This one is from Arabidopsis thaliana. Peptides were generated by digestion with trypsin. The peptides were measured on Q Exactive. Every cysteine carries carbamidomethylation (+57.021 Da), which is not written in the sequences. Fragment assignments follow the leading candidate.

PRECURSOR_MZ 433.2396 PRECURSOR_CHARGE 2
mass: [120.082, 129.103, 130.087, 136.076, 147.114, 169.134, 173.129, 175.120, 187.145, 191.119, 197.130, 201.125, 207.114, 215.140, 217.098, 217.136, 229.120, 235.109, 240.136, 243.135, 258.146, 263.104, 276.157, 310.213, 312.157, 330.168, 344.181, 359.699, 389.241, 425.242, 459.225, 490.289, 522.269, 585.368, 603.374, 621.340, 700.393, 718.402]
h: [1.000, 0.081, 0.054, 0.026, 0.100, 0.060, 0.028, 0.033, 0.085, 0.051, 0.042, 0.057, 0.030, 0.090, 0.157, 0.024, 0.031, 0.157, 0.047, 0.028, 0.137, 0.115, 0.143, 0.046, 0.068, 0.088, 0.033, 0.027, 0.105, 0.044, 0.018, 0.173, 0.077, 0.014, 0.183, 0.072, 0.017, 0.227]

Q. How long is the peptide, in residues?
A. 7 residues.

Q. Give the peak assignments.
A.
  147.114 y1
  276.157 y2
  389.241 y3
  490.289 y4
  603.374 y5
  718.402 y6
  263.104 b2
  129.103 y1-H2O
  130.087 y1-NH3
  258.146 y2-H2O
  585.368 y5-H2O
  700.393 y6-H2O
  459.225 b4-H2O
  235.109 a2
  187.145 int. IT-CO
  197.130 int. IT-H2O
  201.125 int. DI-CO
  215.140 int. IT
  229.120 int. DI
  243.135 int. IE
  312.157 int. DIT-H2O
  330.168 int. DIT
  344.181 int. TIE
  120.082 Imm-F

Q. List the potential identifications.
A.
* FDITIEK (confidence 99%)

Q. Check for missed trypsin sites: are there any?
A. The peptide contains none.

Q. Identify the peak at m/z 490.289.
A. The m/z 490.289 peak is y4, meaning the last 4 residues (TIEK), charge 1+.